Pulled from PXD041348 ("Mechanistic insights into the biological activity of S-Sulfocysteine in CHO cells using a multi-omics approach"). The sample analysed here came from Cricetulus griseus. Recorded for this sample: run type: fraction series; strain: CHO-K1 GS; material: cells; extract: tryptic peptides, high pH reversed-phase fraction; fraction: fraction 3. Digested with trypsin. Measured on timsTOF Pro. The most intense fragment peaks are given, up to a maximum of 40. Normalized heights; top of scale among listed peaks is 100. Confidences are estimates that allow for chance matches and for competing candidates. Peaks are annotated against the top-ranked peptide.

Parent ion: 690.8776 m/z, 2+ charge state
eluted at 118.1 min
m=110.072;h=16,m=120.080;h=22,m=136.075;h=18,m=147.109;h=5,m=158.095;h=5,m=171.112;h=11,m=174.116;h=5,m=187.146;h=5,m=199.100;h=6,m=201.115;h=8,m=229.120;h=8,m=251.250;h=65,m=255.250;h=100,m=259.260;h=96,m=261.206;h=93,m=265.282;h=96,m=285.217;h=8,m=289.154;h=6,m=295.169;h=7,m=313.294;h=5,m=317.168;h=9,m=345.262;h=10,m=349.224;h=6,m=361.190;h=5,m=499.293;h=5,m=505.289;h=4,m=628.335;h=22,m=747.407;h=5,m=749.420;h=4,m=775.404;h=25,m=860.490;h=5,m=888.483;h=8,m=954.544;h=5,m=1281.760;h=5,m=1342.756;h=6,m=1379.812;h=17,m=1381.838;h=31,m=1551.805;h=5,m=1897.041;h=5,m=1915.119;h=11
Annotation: 499.293 (b2); 628.335 (b3); 775.404 (b4); 888.483 (b5); 747.407 (a4); 860.490 (a5); 110.072 (Imm-H); 120.080 (Imm-F); 136.075 (Imm-Y)
Peptide call: [TMTpro]-GHEFIPTLY
ID confidence: moderate
Other contenders: n/a
Precursor neutral mass: 1379.741 Da